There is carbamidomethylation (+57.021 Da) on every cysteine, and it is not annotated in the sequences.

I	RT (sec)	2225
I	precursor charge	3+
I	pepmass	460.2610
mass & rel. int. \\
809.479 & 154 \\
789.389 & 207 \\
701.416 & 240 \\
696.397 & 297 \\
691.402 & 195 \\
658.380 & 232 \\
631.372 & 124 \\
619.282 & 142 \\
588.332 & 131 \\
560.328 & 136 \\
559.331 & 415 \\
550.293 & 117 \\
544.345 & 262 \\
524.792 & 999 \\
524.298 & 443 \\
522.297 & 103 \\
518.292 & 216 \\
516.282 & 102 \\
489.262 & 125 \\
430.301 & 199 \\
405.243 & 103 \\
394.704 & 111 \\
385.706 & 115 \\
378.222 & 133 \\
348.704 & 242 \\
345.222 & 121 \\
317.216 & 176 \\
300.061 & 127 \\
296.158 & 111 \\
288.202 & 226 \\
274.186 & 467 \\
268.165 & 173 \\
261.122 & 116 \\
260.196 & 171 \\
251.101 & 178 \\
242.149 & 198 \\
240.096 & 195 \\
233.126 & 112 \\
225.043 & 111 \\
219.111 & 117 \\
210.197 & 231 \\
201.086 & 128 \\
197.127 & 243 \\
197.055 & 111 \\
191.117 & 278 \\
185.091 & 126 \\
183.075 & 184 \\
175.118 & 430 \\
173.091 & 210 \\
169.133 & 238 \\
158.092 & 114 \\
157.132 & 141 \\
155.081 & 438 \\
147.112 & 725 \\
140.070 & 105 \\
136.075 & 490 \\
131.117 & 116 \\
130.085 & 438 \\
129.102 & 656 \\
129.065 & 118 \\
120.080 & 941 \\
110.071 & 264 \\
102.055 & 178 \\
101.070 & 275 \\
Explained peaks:
- imm(Q), 101.07
- a1, 102.06
- imm(H), 110.07
- y1-H2O, 129.10
- y1-NH3, 130.09
- y1, 147.11
- a2, 173.09
- b2-H2O, 183.08
- b2, 201.09
- y2, 260.20
- b3-H2O, 296.16
- y3, 317.22
- y6 2+, 348.70
- y7 2+, 405.24
- y4, 430.30
- y9-H2O 2+, 524.30
- y9-NH3 2+, 524.79
- y6, 696.40
- y7, 809.48
Candidate sequences:
- EAIQQLHELGIK (confidence 0.99)
Modified residues: none; Precursor mass error: -0.3 ppm; Explained intensity: 39%; Backbone bonds with an ion: 7 of 11; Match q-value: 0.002; Neutral mass: 1377.761 Da; Residues the ladder does not order: E1-A2, I3-Q5, H7-E8

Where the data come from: Enzyme: trypsin. These spectra were measured on Q Exactive HF-X.